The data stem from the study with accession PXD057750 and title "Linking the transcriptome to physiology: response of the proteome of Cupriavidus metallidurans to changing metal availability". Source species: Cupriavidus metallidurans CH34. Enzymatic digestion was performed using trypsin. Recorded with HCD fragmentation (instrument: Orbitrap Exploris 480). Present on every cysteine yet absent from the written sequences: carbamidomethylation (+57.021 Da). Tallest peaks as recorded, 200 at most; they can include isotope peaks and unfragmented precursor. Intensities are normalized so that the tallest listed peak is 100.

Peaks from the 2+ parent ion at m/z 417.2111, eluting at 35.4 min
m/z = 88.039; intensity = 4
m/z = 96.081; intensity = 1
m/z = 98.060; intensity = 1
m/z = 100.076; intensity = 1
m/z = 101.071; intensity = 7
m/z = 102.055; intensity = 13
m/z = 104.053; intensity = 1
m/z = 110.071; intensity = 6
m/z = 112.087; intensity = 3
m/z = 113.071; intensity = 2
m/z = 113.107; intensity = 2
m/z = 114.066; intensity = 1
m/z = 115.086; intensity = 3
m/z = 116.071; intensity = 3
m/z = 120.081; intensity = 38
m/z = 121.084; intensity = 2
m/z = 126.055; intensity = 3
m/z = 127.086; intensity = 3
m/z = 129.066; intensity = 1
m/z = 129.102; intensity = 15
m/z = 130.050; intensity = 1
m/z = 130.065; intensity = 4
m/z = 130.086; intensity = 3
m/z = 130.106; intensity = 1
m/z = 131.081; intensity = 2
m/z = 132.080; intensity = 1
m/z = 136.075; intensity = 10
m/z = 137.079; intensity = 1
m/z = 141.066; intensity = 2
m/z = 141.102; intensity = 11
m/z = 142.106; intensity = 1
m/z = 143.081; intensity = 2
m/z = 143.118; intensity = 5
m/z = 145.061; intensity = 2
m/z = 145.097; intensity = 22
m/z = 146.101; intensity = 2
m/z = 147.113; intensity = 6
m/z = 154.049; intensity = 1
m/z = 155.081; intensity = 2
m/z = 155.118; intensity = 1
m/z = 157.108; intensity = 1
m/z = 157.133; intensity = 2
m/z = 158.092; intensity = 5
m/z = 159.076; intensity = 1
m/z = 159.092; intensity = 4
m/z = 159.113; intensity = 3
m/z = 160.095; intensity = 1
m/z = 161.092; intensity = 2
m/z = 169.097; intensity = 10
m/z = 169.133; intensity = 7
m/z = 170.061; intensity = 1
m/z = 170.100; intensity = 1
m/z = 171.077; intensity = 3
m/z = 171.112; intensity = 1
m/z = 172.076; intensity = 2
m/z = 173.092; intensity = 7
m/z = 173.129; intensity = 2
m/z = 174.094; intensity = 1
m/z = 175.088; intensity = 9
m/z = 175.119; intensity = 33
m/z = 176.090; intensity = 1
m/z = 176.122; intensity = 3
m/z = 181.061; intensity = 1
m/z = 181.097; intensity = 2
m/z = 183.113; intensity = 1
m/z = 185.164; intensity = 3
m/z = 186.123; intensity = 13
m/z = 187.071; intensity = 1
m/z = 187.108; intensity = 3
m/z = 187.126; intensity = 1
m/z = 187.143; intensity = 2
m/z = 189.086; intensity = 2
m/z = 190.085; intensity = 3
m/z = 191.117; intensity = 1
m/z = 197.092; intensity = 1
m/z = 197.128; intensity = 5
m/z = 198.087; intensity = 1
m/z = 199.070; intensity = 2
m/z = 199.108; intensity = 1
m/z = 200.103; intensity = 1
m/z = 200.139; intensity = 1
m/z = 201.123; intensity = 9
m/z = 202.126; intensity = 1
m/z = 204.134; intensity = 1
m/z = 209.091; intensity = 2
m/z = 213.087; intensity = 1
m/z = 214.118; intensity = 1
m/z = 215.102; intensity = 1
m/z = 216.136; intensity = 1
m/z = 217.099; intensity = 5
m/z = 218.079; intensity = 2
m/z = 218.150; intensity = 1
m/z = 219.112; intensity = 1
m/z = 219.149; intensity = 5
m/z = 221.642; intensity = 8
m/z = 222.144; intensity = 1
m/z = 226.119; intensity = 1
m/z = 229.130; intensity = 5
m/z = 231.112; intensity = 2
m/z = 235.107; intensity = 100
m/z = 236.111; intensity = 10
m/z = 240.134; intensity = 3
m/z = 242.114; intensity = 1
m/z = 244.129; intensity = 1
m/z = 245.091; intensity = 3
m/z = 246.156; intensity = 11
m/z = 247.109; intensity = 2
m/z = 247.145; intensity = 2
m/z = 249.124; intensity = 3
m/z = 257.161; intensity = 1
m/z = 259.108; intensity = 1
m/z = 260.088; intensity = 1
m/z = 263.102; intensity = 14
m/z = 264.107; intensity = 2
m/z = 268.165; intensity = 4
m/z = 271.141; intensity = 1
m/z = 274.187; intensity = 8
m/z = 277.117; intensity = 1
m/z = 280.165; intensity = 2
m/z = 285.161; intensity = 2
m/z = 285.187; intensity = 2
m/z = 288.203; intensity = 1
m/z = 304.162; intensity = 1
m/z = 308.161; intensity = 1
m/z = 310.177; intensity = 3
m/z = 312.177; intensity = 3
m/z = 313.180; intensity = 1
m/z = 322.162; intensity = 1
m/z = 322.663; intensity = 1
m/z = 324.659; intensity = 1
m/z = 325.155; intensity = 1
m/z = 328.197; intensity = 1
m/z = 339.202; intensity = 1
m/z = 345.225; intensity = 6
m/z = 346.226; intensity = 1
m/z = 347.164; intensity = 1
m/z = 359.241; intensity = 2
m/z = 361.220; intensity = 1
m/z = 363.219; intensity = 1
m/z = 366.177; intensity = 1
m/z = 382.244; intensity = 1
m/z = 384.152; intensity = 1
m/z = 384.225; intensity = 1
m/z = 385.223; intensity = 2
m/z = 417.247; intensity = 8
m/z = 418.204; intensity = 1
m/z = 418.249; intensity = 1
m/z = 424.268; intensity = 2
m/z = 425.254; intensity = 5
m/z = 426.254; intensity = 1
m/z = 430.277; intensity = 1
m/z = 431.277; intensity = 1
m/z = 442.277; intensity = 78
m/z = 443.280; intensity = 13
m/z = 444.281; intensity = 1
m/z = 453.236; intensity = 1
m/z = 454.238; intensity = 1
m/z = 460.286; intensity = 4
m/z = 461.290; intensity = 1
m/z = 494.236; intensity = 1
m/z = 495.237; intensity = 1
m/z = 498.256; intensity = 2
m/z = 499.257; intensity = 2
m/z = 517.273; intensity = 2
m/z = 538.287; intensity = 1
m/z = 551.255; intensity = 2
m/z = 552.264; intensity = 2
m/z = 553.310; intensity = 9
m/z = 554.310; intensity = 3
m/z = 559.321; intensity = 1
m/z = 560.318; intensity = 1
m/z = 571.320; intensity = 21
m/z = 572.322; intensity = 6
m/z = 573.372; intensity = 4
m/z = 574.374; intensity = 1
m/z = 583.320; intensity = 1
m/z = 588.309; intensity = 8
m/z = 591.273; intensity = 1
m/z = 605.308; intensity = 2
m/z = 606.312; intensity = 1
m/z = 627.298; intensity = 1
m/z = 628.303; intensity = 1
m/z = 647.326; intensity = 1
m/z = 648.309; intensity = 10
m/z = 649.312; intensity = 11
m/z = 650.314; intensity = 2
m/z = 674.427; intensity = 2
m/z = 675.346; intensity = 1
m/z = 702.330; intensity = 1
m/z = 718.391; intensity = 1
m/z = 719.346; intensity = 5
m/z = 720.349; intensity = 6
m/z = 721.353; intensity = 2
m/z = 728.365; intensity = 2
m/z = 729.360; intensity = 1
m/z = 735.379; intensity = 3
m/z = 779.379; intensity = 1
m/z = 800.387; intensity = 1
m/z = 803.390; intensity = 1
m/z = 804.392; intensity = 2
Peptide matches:
1. DFEPVAR 98%
Bond coverage: 6 of 6
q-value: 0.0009
Species: Cupriavidus metallidurans
Observed mass: 832.408 Da
Identified fragments: 88.039 -> a1 | 102.055 -> imm E | 112.087 -> imm R-NH3 | 120.081 -> imm F | 121.084 -> imm F 13C | 143.118 -> int VA-CO | 157.108 -> y1-H2O | 158.092 -> y1-NH3 | 169.133 -> int PV-CO | 171.112 -> int VA | 175.119 -> y1 | 176.122 -> y1 13C | 197.128 -> int PV | 221.642 -> y4^2 | 222.144 -> y4^2 13C | 229.130 -> y2-NH3 | 235.107 -> a2 | 236.111 -> a2 13C | 245.091 -> b2-H2O | 246.156 -> y2 | 249.124 -> int FE-CO | 259.108 -> int FE-H2O | 263.102 -> b2 | 264.107 -> b2 13C | 268.165 -> int PVA | 277.117 -> int FE | 328.197 -> y3-NH3 | 345.225 -> y3 | 346.226 -> y3 13C | 424.268 -> y4-H2O | 425.254 -> y4-NH3 | 426.254 -> y4-NH3 13C | 442.277 -> y4 | 443.280 -> y4 13C | 444.281 -> y4 13C2 | 553.310 -> y5-H2O | 554.310 -> y5-H2O 13C | 571.320 -> y5 | 572.322 -> y5 13C | 718.391 -> y6